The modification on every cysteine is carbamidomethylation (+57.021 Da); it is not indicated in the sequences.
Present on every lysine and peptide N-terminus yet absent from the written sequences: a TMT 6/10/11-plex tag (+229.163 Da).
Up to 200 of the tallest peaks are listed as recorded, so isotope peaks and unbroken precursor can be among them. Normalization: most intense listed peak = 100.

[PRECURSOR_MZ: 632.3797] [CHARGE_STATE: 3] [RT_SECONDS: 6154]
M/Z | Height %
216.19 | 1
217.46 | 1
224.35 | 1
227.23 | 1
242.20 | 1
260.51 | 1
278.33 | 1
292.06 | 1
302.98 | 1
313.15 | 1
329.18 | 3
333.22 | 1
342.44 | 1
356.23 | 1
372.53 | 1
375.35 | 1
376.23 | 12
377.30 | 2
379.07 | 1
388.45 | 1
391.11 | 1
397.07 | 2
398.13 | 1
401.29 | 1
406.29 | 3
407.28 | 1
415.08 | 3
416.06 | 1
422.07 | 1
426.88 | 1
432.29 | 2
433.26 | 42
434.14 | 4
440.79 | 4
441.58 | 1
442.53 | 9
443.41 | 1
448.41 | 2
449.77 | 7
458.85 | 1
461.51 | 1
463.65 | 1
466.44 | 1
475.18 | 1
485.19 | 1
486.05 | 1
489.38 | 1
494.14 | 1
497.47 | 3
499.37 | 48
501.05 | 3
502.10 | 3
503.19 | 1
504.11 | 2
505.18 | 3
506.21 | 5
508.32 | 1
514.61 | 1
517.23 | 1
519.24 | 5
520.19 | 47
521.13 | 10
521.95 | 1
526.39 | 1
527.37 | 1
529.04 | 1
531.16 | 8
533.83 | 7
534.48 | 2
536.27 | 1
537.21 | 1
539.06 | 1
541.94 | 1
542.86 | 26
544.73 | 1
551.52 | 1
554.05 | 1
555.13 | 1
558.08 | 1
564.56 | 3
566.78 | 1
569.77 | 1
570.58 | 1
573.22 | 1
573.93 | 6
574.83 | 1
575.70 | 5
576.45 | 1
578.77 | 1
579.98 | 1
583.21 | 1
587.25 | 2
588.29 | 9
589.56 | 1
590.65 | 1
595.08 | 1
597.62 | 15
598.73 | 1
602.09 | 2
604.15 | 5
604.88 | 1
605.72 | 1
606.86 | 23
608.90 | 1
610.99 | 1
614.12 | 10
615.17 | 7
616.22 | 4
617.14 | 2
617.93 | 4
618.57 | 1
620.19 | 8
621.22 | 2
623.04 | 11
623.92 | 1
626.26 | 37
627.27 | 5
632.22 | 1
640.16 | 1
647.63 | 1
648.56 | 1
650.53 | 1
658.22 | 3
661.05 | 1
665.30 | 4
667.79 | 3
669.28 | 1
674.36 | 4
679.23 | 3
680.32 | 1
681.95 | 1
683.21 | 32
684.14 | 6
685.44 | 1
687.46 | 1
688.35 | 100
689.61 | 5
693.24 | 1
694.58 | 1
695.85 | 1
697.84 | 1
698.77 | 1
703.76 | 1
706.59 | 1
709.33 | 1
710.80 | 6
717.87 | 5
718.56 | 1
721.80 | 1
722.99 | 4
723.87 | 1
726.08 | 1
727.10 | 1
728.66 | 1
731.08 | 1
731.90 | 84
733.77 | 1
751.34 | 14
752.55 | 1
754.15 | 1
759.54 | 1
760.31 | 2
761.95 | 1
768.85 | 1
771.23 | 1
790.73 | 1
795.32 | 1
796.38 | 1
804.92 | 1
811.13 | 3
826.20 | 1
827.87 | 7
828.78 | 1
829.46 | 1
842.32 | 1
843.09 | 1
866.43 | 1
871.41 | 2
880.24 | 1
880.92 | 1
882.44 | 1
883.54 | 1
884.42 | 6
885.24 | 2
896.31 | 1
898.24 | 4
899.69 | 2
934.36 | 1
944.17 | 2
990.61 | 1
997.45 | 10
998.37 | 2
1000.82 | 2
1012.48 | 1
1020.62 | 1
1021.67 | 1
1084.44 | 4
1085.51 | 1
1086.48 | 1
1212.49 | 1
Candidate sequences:
* VILESLLSQYSGK (0.99)
PTMs: only the fixed ones; Elemental formula: C81[13C]8H149N17[15N]2O25; Matched intensity: 61%; Backbone bonds with an ion: 8 of 12; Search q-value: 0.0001; Observed mass: 1894.117 Da
Peak assignments:
* 329.18 = b1+
* 376.23 = y1+
* 377.30 = y1+ 13C
* 406.29 = y5++
* 433.26 = y2+
* 434.14 = y2+ 13C
* 442.53 = b6++
* 449.77 = y6++
* 499.37 = b7++
* 506.21 = y7++
* 520.19 = y3+
* 521.13 = y3+ 13C
* 542.86 = b8++
* 626.26 = precursor-H2O+++
* 665.30 = y4-H2O+
* 683.21 = y4+
* 688.35 = b10++
* 731.90 = b11++
* 751.34 = b12-H2O++
* 884.42 = b6+
* 885.24 = b6+ 13C
* 898.24 = y6+
* 997.45 = b7+
* 998.37 = b7+ 13C
* 1084.44 = b8+
* 1085.51 = b8+ 13C

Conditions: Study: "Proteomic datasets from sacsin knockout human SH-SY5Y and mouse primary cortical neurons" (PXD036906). Origin (species): Mus musculus. Proteolysis was carried out with trypsin. Fragmented using CID. Fragment tolerance: 0.5 m/z.